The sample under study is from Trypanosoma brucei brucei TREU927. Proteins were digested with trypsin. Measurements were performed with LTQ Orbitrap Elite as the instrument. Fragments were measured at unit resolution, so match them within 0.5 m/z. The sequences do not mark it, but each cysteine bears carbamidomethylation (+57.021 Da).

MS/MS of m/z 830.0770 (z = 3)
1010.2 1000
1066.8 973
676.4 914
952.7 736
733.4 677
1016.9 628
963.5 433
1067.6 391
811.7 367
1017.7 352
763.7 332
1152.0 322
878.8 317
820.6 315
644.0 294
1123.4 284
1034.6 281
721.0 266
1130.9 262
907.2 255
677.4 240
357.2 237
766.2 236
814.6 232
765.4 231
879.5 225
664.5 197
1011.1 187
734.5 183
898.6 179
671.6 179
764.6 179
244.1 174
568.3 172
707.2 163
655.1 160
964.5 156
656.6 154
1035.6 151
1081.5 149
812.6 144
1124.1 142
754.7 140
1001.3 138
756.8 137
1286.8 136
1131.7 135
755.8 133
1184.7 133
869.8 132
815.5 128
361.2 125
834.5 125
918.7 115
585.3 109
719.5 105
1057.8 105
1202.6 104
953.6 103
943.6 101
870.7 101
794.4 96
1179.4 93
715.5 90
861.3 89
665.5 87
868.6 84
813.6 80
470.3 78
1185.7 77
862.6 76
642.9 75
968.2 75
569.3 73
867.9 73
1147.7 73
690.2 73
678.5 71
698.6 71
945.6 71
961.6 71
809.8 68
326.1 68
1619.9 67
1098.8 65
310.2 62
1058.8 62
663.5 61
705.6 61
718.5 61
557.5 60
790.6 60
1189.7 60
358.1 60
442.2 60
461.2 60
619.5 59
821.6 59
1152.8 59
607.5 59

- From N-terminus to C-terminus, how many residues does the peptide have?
  Number of residues: 22.

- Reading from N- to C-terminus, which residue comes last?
  Arginine (R).

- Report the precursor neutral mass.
  The m/z less the proton mass (1.00728), all multiplied by 3, is 2487.209 Da.

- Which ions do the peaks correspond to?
  b2	244.1
b3	357.2
b3 iso1	358.1
y3	361.2
b4	470.3
b5	585.3
y12²⁺	642.9
b11²⁺	671.6
y6	676.4
y6 iso1	677.4
y7	733.4
y7 iso1	734.5
b13²⁺ or y14²⁺	763.7
y15²⁺	814.6
y8	834.5
b15²⁺ or y16²⁺	878.8
b16²⁺	907.2
y17-H2O²⁺	943.6
y17²⁺	952.7
y9	963.5
y9 iso1	964.5
y18²⁺	1010.2
y10	1034.6
y10 iso1	1035.6
y19²⁺	1066.8
y20²⁺	1123.4
y11	1147.7
y21²⁺	1152.0

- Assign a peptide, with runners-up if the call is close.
  WGLLDFETIEHLAETGPFAGER, probability 0.99

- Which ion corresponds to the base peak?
  Ion: y18²⁺. m/z: 1010.2. Corresponds to the last 18 residues (DFETIEHLAETGPFAGER), charge 2+.

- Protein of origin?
  Uncharacterized protein (Tb05.30F7.370, Q57VF6), residues 234 to 255.

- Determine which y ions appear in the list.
  y3, y6, y7, y8, y9, y10, y11, y12, y15, y17, y18, y19, y20 and y21.